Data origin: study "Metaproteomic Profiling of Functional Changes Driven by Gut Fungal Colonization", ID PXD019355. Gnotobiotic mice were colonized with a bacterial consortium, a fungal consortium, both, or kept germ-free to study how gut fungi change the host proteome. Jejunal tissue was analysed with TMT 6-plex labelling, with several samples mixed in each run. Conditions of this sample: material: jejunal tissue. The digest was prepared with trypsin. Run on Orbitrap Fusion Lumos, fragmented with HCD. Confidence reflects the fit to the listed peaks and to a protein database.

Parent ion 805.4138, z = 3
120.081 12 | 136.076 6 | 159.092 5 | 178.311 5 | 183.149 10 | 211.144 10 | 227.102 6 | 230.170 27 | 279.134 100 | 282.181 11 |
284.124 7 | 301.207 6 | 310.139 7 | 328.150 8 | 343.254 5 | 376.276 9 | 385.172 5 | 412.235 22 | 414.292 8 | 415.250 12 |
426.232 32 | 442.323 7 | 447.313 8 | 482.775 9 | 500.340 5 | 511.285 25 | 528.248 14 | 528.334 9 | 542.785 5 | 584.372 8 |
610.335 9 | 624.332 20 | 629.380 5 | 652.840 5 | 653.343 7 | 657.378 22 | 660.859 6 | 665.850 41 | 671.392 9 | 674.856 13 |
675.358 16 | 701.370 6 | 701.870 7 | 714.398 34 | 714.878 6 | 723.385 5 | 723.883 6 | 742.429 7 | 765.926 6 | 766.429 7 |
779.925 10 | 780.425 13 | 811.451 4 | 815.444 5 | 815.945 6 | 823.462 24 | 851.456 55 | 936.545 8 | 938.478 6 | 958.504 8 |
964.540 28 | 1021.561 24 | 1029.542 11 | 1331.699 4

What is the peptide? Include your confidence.
[+229.1629]-GQLEGHLGPETPLAMDLFPY - very high, 99%

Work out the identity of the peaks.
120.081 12 [Imm-F] | 136.076 6 [Imm-Y] | 159.092 5 [unassigned] | 178.311 5 [unassigned] | 183.149 10 [int PL-CO] | 211.144 10 [int PL] | 227.102 6 [int PE] | 230.170 27 [tag ion] | 279.134 100 [y2] | 282.181 11 [int PLA] |
284.124 7 [int GPE] | 301.207 6 [unassigned] | 310.139 7 [int PET-H2O] | 328.150 8 [int PET] | 343.254 5 [unassigned] | 376.276 9 [unassigned] | 385.172 5 [int GPET] | 412.235 22 [unassigned] | 414.292 8 [unassigned] | 415.250 12 [b2] |
426.232 32 [b6++] | 442.323 7 [unassigned] | 447.313 8 [unassigned] | 482.775 9 [b7++] | 500.340 5 [a3] | 511.285 25 [b8++] | 528.248 14 [int PLAMD] | 528.334 9 [b3] | 542.785 5 [unassigned] | 584.372 8 [unassigned] |
610.335 9 [unassigned] | 624.332 20 [b10++] | 629.380 5 [a4] | 652.840 5 [unassigned] | 653.343 7 [unassigned] | 657.378 22 [b4] | 660.859 6 [unassigned] | 665.850 41 [b11-H2O++] | 671.392 9 [unassigned] | 674.856 13 [b11++] |
675.358 16 [b11++ 13C] | 701.370 6 [unassigned] | 701.870 7 [unassigned] | 714.398 34 [b5] | 714.878 6 [unassigned] | 723.385 5 [b12++] | 723.883 6 [b12++ 13C] | 742.429 7 [unassigned] | 765.926 6 [unassigned] | 766.429 7 [unassigned] |
779.925 10 [b13++] | 780.425 13 [b13++ 13C] | 811.451 4 [unassigned] | 815.444 5 [b14++] | 815.945 6 [b14++ 13C] | 823.462 24 [a6] | 851.456 55 [b6] | 936.545 8 [a7] | 938.478 6 [b16++] | 958.504 8 [unassigned] |
964.540 28 [b7] | 1021.561 24 [b8] | 1029.542 11 [unassigned] | 1331.699 4 [unassigned]

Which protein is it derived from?
Alkaline phosphatase (Alpi, F8VPQ6), residues 77 to 96.

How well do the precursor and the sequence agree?
The calculated m/z comes out at 805.4136, for an error of +0.2 ppm.

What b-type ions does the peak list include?
b2, b3, b4, b5, b6, b7, b8, b10, b11, b12, b13, b14 and b16.

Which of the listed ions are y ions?
y2.